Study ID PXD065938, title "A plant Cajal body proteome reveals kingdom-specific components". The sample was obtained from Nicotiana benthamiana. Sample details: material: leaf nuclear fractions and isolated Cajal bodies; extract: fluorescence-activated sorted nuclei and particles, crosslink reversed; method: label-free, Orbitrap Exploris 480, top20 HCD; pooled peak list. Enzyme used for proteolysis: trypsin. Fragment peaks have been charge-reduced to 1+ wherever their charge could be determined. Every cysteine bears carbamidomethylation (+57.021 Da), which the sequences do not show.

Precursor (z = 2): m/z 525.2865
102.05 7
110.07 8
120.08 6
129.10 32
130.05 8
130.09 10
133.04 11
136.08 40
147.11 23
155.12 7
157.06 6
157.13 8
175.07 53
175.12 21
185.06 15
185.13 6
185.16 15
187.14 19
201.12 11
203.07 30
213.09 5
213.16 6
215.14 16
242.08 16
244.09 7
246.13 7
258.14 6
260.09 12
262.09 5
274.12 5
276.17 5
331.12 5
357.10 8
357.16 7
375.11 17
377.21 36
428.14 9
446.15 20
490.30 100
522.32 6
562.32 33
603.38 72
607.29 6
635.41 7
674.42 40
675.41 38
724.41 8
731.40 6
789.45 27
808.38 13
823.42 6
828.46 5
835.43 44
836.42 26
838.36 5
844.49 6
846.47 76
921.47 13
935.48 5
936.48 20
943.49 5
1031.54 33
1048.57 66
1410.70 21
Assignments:
y1+: 147.11
y6+: 562.32
y7+: 675.41
y8+: 835.43
y9+: 936.48
b2+: 215.14
y1-H2O+: 129.10
y1-NH3+: 130.09
b3-H2O+: 357.16
a2+: 187.14
Imm-C(cam): 133.04
Peptide call: LTCLAGSSIK
ID confidence: confident
Competing matches: none close
PTMs: only the fixed ones
Formula: C44H80N12O15S
Matched intensity: 21%
Backbone bonds with an ion: 5 of 9
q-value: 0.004
Neutral mass: 1048.558 Da
Order taken from the database: A5-I9